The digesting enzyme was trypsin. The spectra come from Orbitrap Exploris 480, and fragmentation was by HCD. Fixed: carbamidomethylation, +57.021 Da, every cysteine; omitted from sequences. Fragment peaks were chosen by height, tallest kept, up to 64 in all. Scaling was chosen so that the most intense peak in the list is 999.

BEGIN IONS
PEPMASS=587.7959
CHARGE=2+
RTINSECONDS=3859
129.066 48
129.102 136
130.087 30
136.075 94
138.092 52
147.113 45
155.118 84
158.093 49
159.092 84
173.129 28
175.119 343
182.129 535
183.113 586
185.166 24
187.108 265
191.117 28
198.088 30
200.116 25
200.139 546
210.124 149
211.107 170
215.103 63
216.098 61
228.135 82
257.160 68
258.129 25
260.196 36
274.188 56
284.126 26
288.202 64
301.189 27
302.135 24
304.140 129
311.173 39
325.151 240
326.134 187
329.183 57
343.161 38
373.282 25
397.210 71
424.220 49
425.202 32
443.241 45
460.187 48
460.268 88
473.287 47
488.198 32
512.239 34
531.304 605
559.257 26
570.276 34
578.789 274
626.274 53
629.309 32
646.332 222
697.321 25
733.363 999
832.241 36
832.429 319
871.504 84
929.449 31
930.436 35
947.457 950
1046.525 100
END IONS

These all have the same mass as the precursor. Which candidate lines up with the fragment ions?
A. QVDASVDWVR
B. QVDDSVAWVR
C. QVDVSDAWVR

QVDVSDAWVR, choice C.

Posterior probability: 99%
Peak assignments: {"y1": 175.12, "y2": 274.19, "y3": 460.27, "y4": 531.30, "y5": 646.33, "y6": 733.36, "y7": 832.43, "y8": 947.46, "y9": 1046.53, "b2": 228.14, "b3": 343.16, "y1-NH3": 158.09, "y2-NH3": 257.16, "y3-NH3": 443.24, "y5-NH3": 629.31, "y8-H2O": 929.45, "y8-NH3": 930.44, "b2-H2O": 210.12, "b2-NH3": 211.11, "b3-H2O": 325.15, "b3-NH3": 326.13, "b4-H2O": 424.22, "b4-NH3": 425.20, "b5-NH3": 512.24, "b6-H2O": 626.27, "b7-H2O": 697.32, "a2": 200.14, "precursor-H2O^2": 578.79, "VS internal": 187.11, "VD internal": 215.10, "DVS-H2O internal": 284.13, "DVS internal": 302.14, "W immonium": 159.09}